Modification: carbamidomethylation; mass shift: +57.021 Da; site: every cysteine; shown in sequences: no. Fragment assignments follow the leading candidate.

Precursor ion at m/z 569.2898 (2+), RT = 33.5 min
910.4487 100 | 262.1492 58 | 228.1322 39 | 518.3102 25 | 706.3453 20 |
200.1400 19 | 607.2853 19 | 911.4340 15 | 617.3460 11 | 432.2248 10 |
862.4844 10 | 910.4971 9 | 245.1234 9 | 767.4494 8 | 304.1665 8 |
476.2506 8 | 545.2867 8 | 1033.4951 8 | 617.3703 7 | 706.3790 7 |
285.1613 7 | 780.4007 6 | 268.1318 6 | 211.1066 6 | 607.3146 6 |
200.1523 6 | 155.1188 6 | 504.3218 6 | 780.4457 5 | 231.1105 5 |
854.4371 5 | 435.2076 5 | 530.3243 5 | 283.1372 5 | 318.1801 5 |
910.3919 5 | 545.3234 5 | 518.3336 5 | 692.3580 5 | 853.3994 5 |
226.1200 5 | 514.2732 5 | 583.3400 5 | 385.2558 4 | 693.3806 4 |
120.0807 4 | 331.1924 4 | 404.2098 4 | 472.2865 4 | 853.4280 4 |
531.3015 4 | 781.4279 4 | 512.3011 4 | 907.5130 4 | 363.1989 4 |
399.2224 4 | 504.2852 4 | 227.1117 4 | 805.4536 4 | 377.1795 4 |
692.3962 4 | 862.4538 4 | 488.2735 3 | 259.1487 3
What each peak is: 262.1492 is y2+; 377.1795 is y3+; 476.2506 is y4+; 607.2853 is y5+; 706.3453 is y6+; 853.4280 is y7+; 910.4487 is y8+; 228.1322 is b2+; 285.1613 is b3+; 432.2248 is b4+; 531.3015 is b5+; 245.1234 is y2-NH3+; 211.1066 is b2-NH3+; 268.1318 is b3-NH3+; 514.2732 is b5-NH3+; 200.1400 is a2+; 304.1665 is int(GFV); 318.1801 is int(IGF); 435.2076 is int(GFVM); 120.0807 is F immonium
Possible peptides:
#1 NIGFVMVDSR, 0.99
Modified residues: none
Elemental formula: C49H80N14O15S
Theoretical neutral mass: 1136.5648 Da
Error: +0.2 ppm
Bond coverage: 7 of 9
Protein: Calsequestrin-2 (Casq2, O09161)
Protein positions: 88-97
Protein's organism: Mus musculus
Measured neutral mass: 1136.565 Da
Order not fixed by the main ion series: N1-I2, S9-R10

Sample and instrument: Taxonomy: Mus musculus. Experimental condition: run type: fraction series; material: cardiac mitochondria; extract: SDS-PAGE in-gel tryptic digest. The digesting enzyme was trypsin. The mass spectrometer used for acquisition was TripleTOF 5600.